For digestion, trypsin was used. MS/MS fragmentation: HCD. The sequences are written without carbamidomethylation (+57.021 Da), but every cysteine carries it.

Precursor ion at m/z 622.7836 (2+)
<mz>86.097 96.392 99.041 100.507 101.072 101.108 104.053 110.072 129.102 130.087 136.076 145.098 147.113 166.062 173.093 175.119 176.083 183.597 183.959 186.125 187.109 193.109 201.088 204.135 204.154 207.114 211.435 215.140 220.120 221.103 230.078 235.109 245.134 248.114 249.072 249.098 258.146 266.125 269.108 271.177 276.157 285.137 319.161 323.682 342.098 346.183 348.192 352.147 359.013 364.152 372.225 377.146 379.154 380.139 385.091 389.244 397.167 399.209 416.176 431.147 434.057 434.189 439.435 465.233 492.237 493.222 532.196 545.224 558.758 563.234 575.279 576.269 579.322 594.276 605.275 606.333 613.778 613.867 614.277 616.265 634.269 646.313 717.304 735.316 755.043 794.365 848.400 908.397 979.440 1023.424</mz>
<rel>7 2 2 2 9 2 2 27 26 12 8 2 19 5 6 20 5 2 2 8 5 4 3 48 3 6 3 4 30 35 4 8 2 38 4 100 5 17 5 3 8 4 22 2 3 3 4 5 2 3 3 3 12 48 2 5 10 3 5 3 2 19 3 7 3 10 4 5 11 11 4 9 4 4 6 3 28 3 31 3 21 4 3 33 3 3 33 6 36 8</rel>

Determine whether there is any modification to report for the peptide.
No.

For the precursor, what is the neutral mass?
Result 1243.553 Da; calc: (m/z − 1.00728) × 2.

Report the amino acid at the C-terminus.
It is lysine (K).

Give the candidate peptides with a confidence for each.
QHMLTAEDDGK (confidence 99%)

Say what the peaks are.
imm. L/I	86.097
a1	101.072
imm. K	101.108
imm. M	104.053
imm. H	110.072
y1-H2O	129.102
y1-NH3	130.087
internal TA-CO	145.098
y1	147.113
internal TA	173.093
y2-H2O	186.125
y2-NH3	187.109
internal AE	201.088
y2	204.135
internal LT	215.140
internal ML	245.134
b2-H2O	248.114
b2-NH3	249.098
b2	266.125
internal HM	269.108
y3	319.161
internal MLT	346.183
b3-H2O	379.154
b3-NH3	380.139
b3	397.167
y4-H2O	416.176
y4	434.189
b4-H2O	492.237
b4-NH3	493.222
y5-H2O	545.224
y10++	558.758
y5	563.234
b5-NH3	594.276
precursor-H2O++	613.778
precursor-H2O++ isotope	614.277
y6	634.269
y7-H2O	717.304
y7	735.316
y8	848.400
b8-H2O	908.397
y9	979.440
b9-H2O	1023.424

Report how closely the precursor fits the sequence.
The deviation from the calculated m/z of 622.7824 is +1.9 ppm.

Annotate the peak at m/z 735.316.
Identity of m/z 735.316: y7 - the last 7 residues (TAEDDGK), charge 1+.

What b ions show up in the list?
b2 and b3.